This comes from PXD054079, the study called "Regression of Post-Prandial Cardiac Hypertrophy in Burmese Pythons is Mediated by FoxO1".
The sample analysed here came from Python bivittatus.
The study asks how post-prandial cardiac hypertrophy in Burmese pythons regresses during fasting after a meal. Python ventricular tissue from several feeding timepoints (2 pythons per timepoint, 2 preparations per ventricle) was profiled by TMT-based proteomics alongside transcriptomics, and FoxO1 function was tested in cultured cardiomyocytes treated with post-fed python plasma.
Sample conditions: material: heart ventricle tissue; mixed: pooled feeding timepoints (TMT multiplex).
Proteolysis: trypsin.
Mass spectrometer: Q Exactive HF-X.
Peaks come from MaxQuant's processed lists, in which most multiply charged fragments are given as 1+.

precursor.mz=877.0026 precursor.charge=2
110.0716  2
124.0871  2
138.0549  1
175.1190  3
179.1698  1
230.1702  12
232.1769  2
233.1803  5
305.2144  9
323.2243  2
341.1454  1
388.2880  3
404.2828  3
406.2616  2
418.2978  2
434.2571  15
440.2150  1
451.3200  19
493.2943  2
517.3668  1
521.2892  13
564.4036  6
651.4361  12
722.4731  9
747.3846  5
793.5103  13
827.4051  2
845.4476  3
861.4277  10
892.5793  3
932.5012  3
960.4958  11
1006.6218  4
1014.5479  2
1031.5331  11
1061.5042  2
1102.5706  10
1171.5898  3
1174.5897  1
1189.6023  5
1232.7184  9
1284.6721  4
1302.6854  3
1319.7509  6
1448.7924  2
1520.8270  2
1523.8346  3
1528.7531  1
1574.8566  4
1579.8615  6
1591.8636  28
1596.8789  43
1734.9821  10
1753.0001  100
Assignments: 451.3200 -> y1; 564.4036 -> y2; 651.4361 -> y3; 722.4731 -> y4; 793.5103 -> y5; 892.5793 -> y6; 1006.6218 -> y7; 1232.7184 -> y9; 1319.7509 -> y10; 434.2571 -> b1; 521.2892 -> b2; 747.3846 -> b4; 861.4277 -> b5; 960.4958 -> b6; 1031.5331 -> b7; 1102.5706 -> b8; 1189.6023 -> b9; 1302.6854 -> b10; 1171.5898 -> b9-H2O; 1284.6721 -> b10-H2O; 406.2616 -> a1; 493.2943 -> a2; 932.5012 -> a6; 1753.0001 -> precursor; 341.1454 -> PEN internal; 440.2150 -> PENV internal; 305.2144 -> cleaved tag
Match: [TMTpro]-ESPENVAASLK[TMTpro]
Match probability: 99%
Formula: C64[13C]14H131N15[15N]4O25
Theoretical neutral mass: 1751.9915 Da
Precursor mass error: -0.5 ppm
Share of listed intensity explained: 66%
Bonds covered: 9 of 10
Protein match: Arf-GAP with coiled-coil, ANK repeat and PH domain-containing protein (ACAP2, A0A9F5IRJ6)
Position in protein: 490-500
Residues the ladder does not order: P3-E4